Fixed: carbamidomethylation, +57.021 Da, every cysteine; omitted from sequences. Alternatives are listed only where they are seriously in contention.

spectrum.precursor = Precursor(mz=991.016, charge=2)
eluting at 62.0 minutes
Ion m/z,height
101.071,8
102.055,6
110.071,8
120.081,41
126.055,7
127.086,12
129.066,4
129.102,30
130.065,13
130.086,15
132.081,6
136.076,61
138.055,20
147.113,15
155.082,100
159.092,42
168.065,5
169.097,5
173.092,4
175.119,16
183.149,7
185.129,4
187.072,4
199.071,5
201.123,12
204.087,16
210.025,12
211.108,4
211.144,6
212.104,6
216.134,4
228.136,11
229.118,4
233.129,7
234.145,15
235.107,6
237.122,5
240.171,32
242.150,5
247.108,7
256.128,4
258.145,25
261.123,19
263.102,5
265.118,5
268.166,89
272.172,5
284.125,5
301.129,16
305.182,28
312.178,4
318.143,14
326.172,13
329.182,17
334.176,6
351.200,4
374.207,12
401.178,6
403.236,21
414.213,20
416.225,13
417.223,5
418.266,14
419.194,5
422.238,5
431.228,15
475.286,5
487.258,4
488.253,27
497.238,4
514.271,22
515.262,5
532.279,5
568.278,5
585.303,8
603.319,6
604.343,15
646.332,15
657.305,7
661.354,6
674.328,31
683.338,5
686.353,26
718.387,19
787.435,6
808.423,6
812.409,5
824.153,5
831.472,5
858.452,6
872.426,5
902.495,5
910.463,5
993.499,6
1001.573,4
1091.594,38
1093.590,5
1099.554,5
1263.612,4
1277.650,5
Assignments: y1+ (147.113), y2+ (234.145), y3+ (305.182), y4+ (418.266), y5+ (604.343), y6+ (718.387), y7+ (831.472), y9+ (1091.594), b2+ (155.082), b3+ (268.166), b4+ (431.228), b5+ (532.279), b6+ (603.319), y1-H2O+ (129.102), y1-NH3+ (130.086), y2-H2O+ (216.134), b5-H2O+ (514.271), b6-H2O+ (585.303), b7-H2O+ (686.353), b8-H2O+ (872.426), a2+ (127.086), a3+ (240.171), a4+ (403.236), internal TA (173.092), internal IA (185.129), internal LN (228.136), internal PY-CO (233.129), internal YT-CO (237.122), internal YT-H2O (247.108), internal PY (261.123), internal YT (265.118), internal NW (301.129), internal GIY (334.176), internal PYL (374.207), internal LNW (414.213), internal PYLN (488.253), internal PYLNW (674.328), Y immonium (136.076), W immonium (159.092)
ID: PGIYTATWPYLNWIASK [almost certain]
Theoretical neutral mass: 1980.0145 Da
Matched intensity: 63%
Protein: Acrosin (ACR, P10323)
Residues whose order the peaks leave open: P1-G2, T7-W8, P9-Y10

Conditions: Source organism: Homo sapiens. The sample: material: ejaculated spermatozoa. Proteolysis was carried out with trypsin. Tandem mass spectra were obtained by HCD.